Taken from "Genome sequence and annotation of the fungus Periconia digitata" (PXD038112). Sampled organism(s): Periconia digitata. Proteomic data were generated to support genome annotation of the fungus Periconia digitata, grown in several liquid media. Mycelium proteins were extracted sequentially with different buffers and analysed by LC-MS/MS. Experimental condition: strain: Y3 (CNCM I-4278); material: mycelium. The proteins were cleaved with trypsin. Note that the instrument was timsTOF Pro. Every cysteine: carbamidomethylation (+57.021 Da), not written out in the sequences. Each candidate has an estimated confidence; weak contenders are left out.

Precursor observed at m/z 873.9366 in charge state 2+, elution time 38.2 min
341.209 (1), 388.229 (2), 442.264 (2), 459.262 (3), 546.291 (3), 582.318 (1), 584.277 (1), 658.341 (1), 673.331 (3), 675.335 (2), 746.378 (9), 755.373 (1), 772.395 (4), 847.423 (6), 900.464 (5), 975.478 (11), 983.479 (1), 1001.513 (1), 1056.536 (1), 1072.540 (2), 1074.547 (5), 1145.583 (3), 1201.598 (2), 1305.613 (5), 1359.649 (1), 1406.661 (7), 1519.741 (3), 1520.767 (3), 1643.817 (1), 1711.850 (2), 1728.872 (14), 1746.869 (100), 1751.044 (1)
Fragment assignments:
y3 388.229
b4 442.264
y4 459.262
y5 546.291
b5-H2O 584.277
b6 673.331
y6 675.335
y7 746.378
b7-NH3 755.373
b7 772.395
y8 847.423
b8 900.464
y9 975.478
b9-H2O 983.479
b9 1001.513
y10-H2O 1056.536
b10 1072.540
y10 1074.547
y11 1145.583
y12 1305.613
b13 1359.649
y13 1406.661
y14 1519.741
prec 1746.869
Ranking:
#1 NLLTCAVQTAESAVNR [99%]
Modified residues: only the fixed ones | Elemental formula: C71H123N23O26S | Explained intensity: 87% | Bonds covered: 12 of 15 | Protein: Succinate dehydrogenase [ubiquinone] flavoprotein subunit, mitochondrial (PDIGIT_LOCUS4577, A0A9W4XH75) | Position in protein: 639-654 | Protein's organism: Periconia digitata | Precursor neutral mass: 1745.859 Da